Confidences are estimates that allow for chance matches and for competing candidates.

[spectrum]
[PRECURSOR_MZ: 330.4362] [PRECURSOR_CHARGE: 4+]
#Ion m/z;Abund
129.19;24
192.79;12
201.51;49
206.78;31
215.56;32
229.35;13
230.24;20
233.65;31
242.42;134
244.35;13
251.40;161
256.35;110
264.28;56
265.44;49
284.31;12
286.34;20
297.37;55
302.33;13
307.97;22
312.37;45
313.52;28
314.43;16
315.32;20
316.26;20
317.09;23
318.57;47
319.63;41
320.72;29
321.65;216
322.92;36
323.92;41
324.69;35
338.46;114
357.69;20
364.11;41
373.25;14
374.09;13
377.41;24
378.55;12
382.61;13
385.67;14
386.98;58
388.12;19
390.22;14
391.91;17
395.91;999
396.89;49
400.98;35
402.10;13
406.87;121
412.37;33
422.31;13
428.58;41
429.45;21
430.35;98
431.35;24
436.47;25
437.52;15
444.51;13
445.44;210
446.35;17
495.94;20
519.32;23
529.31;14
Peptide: TKVTVDGVEKDK
Probability: 0.99
Competing matches: none close
Calculated mass: 1317.7140 Da; Precursor error: +1.3 ppm; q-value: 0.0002; Observed mass: 1317.716 Da; Stretches of unproven order: V3-T4, G7-V8, E9-K12
Fragment matches: y4 519.32 | y6²⁺ 338.46 | y7²⁺ 395.91 | y8²⁺ 445.44 | y11³⁺ 406.87 | b2 230.24 | b4 430.35 | b5-H2O²⁺ 256.35 | b4 isotope 431.35

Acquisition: Sampled organism(s): Magallana gigas. Sample conditions: material: gill mitochondria; extract: phosphoprotein-enriched mitochondrial proteins. Digestion: trypsin. Fragment masses are of low resolution, good to about 0.5 m/z.